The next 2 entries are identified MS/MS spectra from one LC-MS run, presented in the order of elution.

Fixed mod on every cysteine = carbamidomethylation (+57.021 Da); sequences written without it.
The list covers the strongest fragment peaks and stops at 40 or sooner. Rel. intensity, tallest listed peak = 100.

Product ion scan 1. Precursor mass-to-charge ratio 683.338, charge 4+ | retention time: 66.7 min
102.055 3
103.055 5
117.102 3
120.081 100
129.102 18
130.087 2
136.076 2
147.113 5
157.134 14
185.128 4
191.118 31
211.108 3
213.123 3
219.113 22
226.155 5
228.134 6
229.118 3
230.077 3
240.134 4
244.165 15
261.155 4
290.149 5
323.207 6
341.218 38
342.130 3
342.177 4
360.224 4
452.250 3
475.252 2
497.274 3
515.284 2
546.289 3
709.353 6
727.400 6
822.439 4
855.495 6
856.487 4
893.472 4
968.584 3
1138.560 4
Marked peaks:
- y_1 +K, 147.11
- y_2 +P, 244.17
- y_3 +P, 341.22
- y_6 +EKE, 727.40
- y_7 +K, 855.50
- y_8 +I, 968.58
- b_2 +FA, 219.11
- b_3 +A, 290.15
- y_1-H2O, 129.10
- y_1-NH3, 130.09
- y_2-H2O, 226.16
- y_3-H2O, 323.21
- y_4-H2O, 452.25
- a_2, 191.12
- internal AL-CO, 157.13
- internal AL, 185.13
- internal LD, 229.12
- internal DN, 230.08
- internal KEKE, 515.28
- immonium E, 102.06
- immonium F, 120.08
Assignment: FAALDNEEEDKEEEIIKEKEPPK - good, 90%
Mods: none
Calculated monoisotopic mass: 2729.3283 Da
Backbone bonds with an ion: 8 of 22
Protein match: ATP-binding cassette sub-family F member 1 (ABCF1, Q8NE71)
Species: Homo sapiens
Neutral mass: 2729.323 Da

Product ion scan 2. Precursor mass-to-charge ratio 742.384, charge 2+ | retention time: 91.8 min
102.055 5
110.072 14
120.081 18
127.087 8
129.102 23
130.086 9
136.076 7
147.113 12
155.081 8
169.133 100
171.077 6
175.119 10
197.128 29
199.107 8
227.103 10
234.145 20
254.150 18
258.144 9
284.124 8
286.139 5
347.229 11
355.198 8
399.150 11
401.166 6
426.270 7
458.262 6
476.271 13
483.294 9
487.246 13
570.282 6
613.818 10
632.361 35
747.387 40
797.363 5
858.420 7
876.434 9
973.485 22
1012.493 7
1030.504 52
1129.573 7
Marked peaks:
- y_1 +K, 147.11
- y_2 +S, 234.15
- y_3 +L, 347.23
- y_4 +E, 476.27
- y_6 +GV, 632.36
- y_7 +N[+0.9840], 747.39
- y_8 +E, 876.43
- y_9 +P, 973.49
- y_9²⁺, 487.25
- y_10 +G, 1030.50
- y_11 +V, 1129.57
- y_12²⁺ +P, 613.82
- b_3 +SGL, 258.14
- b_4 +P, 355.20
- y_1-H2O, 129.10
- y_1-NH3, 130.09
- y_4-H2O, 458.26
- y_8-H2O, 858.42
- y_10-H2O, 1012.49
- internal GP-CO, 127.09
- internal GP, 155.08
- internal PV-CO, 169.13
- internal PV, 197.13
- internal PE-CO, 199.11
- internal PE, 227.10
- internal PVG, 254.15
- internal GPE, 284.12
- internal GVE, 286.14
- internal GPEN[+0.9840], 399.15
- internal EN[+0.9840]GV, 401.17
- immonium E, 102.06
Assignment: SGLPVGPEN[+0.9840]GVELSK - firm, 99%
Mods: deamidation on N9
Calculated monoisotopic mass: 1482.7566 Da
Backbone bonds with an ion: 11 of 14
Protein match: Signal recognition particle receptor subunit alpha (SRPRA, P08240)
Species: Homo sapiens
Neutral mass: 1482.753 Da

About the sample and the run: Derived from Homo sapiens. Sample details: material: fibroblast cells; treatment: interleukin 1-beta; extract: nuclear protein fraction; method: data-dependent LC-MS/MS, Q Exactive, label-free. Enzymatic digestion was performed using trypsin. Precursor fragmentation: HCD.